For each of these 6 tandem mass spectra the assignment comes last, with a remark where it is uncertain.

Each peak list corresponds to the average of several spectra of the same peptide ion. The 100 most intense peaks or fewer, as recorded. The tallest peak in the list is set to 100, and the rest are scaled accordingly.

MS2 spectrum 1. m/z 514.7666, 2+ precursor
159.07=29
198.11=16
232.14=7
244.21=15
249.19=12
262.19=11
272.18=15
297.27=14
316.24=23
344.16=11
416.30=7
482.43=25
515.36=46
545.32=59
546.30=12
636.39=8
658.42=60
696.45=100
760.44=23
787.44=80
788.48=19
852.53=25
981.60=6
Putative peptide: QLELDDPAK - fairly confident, 90%
Mods: none | Share of listed intensity explained: 55% | Bonds covered: 3 of 8 | Order taken from the database: Q1-L2, D5-K9
Ions assigned: 696.45 (b6-H2O); 787.44 (y7); 658.42 (y6); 545.32 (y5); 788.48 (y7 isotope); 297.27 (y3-H2O); 546.30 (y5 isotope)

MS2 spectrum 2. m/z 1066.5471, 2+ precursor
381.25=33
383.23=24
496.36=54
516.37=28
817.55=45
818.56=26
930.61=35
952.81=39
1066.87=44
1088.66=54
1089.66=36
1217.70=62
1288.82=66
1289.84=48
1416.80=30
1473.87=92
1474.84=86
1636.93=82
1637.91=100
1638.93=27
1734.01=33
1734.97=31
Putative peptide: LDPAVYGQAESAITAEVLER - confident, 99%
Mods: none | Share of listed intensity explained: 82% | Bonds covered: 9 of 19 | Order taken from the database: L1-D2, P3-V5, G7-Q8, S11-A12, T14-E16, V17-R20
Ions assigned: 1637.91 (y15 isotope); 1473.87 (y14); 1474.84 (y14 isotope); 1636.93 (y15); 1288.82 (y12); 1217.70 (y11); 496.36 (b5); 1088.66 (y10); 1289.84 (y12 isotope); 817.55 (y7); 952.81 (y18++); 1089.66 (y10 isotope); 930.61 (y8); 1416.80 (y13 or b14); 516.37 (y4); 818.56 (y7 isotope)

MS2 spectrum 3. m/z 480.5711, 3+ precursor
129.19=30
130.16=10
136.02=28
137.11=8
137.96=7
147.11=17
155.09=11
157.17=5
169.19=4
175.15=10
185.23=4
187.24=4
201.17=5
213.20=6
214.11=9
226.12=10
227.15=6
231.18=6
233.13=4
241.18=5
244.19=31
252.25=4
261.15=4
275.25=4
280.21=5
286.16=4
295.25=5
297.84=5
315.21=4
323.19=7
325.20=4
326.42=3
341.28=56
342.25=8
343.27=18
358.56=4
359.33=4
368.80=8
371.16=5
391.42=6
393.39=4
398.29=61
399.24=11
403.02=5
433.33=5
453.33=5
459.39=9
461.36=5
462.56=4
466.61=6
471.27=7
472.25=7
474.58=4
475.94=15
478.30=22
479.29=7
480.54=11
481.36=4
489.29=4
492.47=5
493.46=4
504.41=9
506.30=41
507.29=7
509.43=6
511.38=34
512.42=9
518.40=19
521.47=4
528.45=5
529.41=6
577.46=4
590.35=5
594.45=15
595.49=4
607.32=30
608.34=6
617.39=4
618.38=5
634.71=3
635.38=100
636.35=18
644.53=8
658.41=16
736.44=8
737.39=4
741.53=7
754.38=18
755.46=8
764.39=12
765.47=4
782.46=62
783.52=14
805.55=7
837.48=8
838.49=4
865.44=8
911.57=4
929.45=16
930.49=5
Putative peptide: REGYEFM[+15.9949]IGPPK - confident, 99%
Mods: oxidation on M7 | Share of listed intensity explained: 60% | Bonds covered: 10 of 11 | Order taken from the database: R1-E2
Ions assigned: 635.38 (b5); 782.46 (b6); 398.29 (y4); 341.28 (y3); 506.30 (b4); 511.38 (y5); 244.19 (y2); 607.32 (a5); 129.19 (a1 or y1-H2O); 136.02 (Imm-Y); 478.30 (a4); 343.27 (b3); 636.35 (b5 isotope); 147.11 (y1); 929.45 (b7); 658.41 (y6); 783.52 (b6 isotope); 764.39 (b6-H2O); 399.24 (y4 isotope); 226.12 (y2-H2O); 512.42 (y5 isotope); 805.55 (y7); 507.29 (b4 isotope); 930.49 (b7 isotope); 286.16 (b2); 765.47 (b6-H2O isotope); 315.21 (a3); 325.20 (b3-H2O); 489.29 (b4-NH3)

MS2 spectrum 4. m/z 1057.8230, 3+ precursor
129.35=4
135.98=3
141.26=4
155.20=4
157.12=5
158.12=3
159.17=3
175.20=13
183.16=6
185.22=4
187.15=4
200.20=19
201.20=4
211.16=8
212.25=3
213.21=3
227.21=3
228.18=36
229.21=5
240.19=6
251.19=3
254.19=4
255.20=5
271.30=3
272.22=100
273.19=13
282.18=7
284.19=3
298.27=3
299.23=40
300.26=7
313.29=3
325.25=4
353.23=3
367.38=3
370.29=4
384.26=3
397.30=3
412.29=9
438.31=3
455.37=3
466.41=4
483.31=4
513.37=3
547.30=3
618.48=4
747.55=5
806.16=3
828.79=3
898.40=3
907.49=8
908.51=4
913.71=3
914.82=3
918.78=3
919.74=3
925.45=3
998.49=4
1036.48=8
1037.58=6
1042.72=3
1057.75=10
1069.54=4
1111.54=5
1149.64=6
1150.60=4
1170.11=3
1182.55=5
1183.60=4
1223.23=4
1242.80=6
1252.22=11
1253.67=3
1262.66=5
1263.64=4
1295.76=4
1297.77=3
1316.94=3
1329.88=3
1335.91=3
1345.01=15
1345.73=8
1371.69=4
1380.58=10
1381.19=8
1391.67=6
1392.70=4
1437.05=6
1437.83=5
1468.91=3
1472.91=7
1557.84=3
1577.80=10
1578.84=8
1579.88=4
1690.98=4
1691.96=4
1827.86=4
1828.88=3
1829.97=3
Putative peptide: NLALAGEGSQ[+0.9840]EC[+57.0215]IHLWELLEC[+57.0215]SIC[+57.0215]DPR - confident, 99%
Mods: deamidation on Q10, carbamidomethylation on C12, carbamidomethylation on C21 and carbamidomethylation on C24 | Share of listed intensity explained: 60% | Bonds covered: 17 of 26 | Order taken from the database: N1-L2, G6-E7, G8-I13, S22-I23, C24-D25
Ions assigned: 272.22 (y2); 299.23 (b3); 228.18 (b2); 200.20 (a2); 1345.01 (y22++); 175.20 (y1); 1252.22 (y20++); 1380.58 (y23++); 1577.80 (y12); 412.29 (b4); 1036.48 (y8); 211.16 (b2-NH3); 1578.84 (y12 isotope); 907.49 (y7); 282.18 (b3-NH3); 1472.91 (y25++); 1391.67 (y11); 1037.58 (y8 isotope); 1149.64 (y9); 747.55 (y6); 255.20 (y2-NH3); 157.12 (y1-H2O); 1262.66 (y10); 1827.86 (y14); 1150.60 (y9 isotope); 254.19 (y2-H2O); 1263.64 (y10 isotope); 1690.98 (y13); 908.51 (y7 isotope); 1392.70 (y11 isotope); 1691.96 (y13 isotope); 483.31 (b5); 1828.88 (y14 isotope); 925.45 (b10-NH3); 547.30 (y4); 455.37 (a5)

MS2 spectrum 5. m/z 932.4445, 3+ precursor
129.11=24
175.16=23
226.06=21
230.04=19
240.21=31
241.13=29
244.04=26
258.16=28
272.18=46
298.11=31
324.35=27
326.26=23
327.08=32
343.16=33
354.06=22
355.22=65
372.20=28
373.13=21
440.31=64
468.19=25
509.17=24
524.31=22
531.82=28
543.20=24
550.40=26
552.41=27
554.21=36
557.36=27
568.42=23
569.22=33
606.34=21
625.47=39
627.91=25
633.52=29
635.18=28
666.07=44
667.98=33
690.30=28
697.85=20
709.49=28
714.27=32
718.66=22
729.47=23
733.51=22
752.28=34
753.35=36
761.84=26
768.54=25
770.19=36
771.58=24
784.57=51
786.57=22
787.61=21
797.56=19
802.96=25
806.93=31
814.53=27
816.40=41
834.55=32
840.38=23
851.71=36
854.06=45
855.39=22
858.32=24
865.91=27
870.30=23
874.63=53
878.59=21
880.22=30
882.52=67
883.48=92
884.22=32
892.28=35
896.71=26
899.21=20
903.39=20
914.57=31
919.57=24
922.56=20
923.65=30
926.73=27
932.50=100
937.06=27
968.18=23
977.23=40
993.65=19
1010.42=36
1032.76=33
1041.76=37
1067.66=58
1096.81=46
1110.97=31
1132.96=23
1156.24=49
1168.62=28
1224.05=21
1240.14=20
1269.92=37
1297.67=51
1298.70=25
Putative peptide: QENLTQEDGNQKIETGQEQANPAPR - confident, 99%
Mods: none | Share of listed intensity explained: 31% | Bonds covered: 19 of 24 | Order taken from the database: Q1-E2, T5-Q6, G9-Q11, K12-I13
Ions assigned: 882.52 (y8); 440.31 (y4); 1067.66 (y10); 1297.67 (y12); 1156.24 (y21++); 272.18 (y2); 977.23 (y18++); 625.47 (y6); 1041.76 (y19++); 1269.92 (y23++); 1010.42 (y9); 554.21 (y5); 753.35 (y7); 770.19 (y14++); 343.16 (y3); 714.27 (b6); 372.20 (b3); 258.16 (b2); 1168.62 (y11); 814.53 (b14++); 926.73 (p-H2O+++); 468.19 (b4-NH3); 1298.70 (y12 isotope); 919.57 (y17++); 326.26 (y3-NH3); 968.18 (y18-H2O++); 175.16 (y1); 230.04 (a2)

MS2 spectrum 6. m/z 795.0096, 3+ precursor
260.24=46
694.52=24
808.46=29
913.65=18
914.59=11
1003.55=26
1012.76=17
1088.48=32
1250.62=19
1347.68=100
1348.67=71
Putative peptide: NGGIDTEADYPFTGHDGTC[+57.0215]DLK - tentative, 60%
Ions assigned: 1347.68 (y12); 1348.67 (y12 isotope); 260.24 (y2); 808.46 (y7); 1250.62 (y11); 913.65 (y16++); 1012.76 (y18-H2O++)

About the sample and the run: Sample from Zea mays. Fragmentation = HCD. MS2 resolution: low (0.5 m/z tolerance).